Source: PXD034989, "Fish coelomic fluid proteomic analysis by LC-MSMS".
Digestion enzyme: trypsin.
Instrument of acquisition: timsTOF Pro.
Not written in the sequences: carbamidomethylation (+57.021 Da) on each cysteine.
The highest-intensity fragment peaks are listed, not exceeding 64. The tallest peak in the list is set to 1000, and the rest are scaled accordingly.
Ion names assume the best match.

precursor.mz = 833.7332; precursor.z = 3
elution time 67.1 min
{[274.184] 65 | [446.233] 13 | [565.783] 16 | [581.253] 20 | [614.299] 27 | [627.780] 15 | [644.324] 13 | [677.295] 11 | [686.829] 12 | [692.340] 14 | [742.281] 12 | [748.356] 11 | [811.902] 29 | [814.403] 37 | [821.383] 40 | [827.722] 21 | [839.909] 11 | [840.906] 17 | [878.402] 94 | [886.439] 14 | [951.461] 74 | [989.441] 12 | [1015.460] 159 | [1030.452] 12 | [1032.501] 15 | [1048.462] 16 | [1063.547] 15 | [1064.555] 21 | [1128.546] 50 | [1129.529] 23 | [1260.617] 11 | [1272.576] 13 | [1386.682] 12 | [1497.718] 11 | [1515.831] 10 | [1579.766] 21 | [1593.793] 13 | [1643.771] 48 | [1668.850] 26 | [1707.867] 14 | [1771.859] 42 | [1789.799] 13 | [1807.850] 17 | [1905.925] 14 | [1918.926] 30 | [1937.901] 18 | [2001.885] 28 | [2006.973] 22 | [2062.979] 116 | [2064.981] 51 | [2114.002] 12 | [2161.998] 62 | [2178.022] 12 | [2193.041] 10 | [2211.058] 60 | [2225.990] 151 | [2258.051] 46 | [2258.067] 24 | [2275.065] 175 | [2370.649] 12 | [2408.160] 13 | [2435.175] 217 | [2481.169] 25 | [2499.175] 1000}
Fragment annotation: y2 274.184, y4 446.233, b6 581.253, b12-H2O^2 627.780, y6 692.340, y8-CH4SO 814.403, y7 821.383, prec-H2O^3 827.722, b16^2 839.909, y8 878.402, y16^2 886.439, y17-NH3^2 951.461, y9 1015.460, y10-CH4SO 1064.555, y10 1128.546, y21-NH3^2 1129.529, b12 1272.576, y14-NH3 1497.718, y15-CH4SO 1579.766, y15 1643.771, y16-CH4SO 1707.867, y16 1771.859, b17 1807.850, y17 1918.926, y19 2062.979, y20-CH4SO 2114.002, b21-CH4SO 2161.998, y20 2178.022, y21-CH4SO 2211.058, b21 2225.990, y21-NH3 2258.051, y21 2275.065, prec 2499.175
Sequence: [-17.0265]-QLPDGSFKEESAVIHGEM[+15.9949]VGDVR, 99%
Chemical formula: C107H167N29O38S
Precursor error: +1.2 ppm
Share of listed intensity explained: 77%
Backbone bonds with an ion: 14 of 22
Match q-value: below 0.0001
Neutral mass: 2498.178 Da